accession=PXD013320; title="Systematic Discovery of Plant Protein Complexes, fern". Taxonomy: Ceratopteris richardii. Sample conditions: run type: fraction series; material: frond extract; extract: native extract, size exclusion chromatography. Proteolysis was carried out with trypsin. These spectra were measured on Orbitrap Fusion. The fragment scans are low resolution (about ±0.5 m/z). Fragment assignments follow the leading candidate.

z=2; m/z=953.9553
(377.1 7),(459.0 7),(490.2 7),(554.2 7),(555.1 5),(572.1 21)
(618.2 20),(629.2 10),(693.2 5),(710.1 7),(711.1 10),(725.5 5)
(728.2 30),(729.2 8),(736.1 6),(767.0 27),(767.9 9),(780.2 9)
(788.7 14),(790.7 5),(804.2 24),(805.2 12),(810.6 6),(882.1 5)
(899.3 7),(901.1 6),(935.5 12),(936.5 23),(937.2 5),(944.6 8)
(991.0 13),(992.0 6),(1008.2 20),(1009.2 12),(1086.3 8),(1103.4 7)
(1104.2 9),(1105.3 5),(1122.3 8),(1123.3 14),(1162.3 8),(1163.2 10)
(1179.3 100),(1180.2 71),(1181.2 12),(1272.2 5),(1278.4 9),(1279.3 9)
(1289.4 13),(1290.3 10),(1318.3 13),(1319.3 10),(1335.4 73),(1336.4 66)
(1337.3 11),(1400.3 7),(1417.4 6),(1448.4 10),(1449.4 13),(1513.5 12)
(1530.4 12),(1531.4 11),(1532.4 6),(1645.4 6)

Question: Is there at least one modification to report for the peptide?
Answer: Modifications to report: none.

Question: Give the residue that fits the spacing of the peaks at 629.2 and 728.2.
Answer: That is a gap of 99.0, so it matches valine (V) (residue mass 99.1).

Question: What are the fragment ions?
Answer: 377.1 = y3, 490.2 = y4, 618.2 = y5, 804.2 = y6, 1008.2 = y8, 1122.3 = y9, 1179.3 = y10, 1278.4 = y11, 1335.4 = y12, 1448.4 = y13, 788.7 = y14^2+, 459.0 = b4, 572.1 = b5, 629.2 = b6, 728.2 = b7, 899.3 = b9, 1103.4 = b11, 1289.4 = b12, 1417.4 = b13, 1530.4 = b14, 1645.4 = b15, 1162.3 = y10-17, 1318.3 = y12-17, 554.2 = b5-18, 710.1 = b7-18, 711.1 = b7-17, 882.1 = b9-17, 1086.3 = b11-17, 1272.2 = b12-17, 1400.3 = b13-17, 1513.5 = b14-17, 729.2 = b7 iso1, 805.2 = y6 iso1, 1009.2 = y8 iso1, 1180.2 = y10 iso1, 1290.3 = b12 iso1, 1319.3 = y12-17 iso1, 1336.4 = y12 iso1, 1531.4 = b14 iso1

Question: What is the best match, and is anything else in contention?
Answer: DSQQIGVGNGFWQIDSR - very strong